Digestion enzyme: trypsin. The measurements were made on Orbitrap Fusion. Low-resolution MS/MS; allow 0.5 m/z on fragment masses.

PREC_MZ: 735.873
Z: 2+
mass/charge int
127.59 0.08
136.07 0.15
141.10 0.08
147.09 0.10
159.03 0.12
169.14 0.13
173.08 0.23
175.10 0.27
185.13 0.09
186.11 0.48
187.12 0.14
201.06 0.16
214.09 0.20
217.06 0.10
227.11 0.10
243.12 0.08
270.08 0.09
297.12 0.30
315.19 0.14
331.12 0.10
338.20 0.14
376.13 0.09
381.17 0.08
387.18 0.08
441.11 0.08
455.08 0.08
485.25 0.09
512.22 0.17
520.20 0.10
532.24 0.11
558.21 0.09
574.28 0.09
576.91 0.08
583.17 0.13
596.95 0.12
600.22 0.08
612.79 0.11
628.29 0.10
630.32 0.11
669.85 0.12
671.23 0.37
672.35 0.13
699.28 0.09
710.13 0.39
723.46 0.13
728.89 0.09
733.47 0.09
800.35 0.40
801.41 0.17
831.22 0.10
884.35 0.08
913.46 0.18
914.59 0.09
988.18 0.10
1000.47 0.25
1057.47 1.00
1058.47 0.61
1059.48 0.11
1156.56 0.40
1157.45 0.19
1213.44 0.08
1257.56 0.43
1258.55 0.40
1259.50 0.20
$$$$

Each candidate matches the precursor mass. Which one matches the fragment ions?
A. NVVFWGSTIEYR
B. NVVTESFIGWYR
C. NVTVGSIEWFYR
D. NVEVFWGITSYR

C, sequence NVTVGSIEWFYR. Count of matched b and y ions: 4 for A, 6 for B, 13 for C and 4 for D.

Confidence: 99%
Fragment annotation: y8 = 1057.47; y8 13C = 1058.47; a2 = 186.11; y10 = 1257.56; y9 = 1156.56; y10 13C = 1258.55; y5 or b8 = 800.35; y4 = 671.23; b3-H2O = 297.12; y1 = 175.10; y7 = 1000.47; b2 = 214.09; y9 13C = 1157.45; y6 = 913.46; imm(Y) = 136.07; y2 = 338.20; b3 = 315.19; y4 13C = 672.35; imm(W) = 159.03; b6 = 558.21; y3 = 485.25; y6 13C = 914.59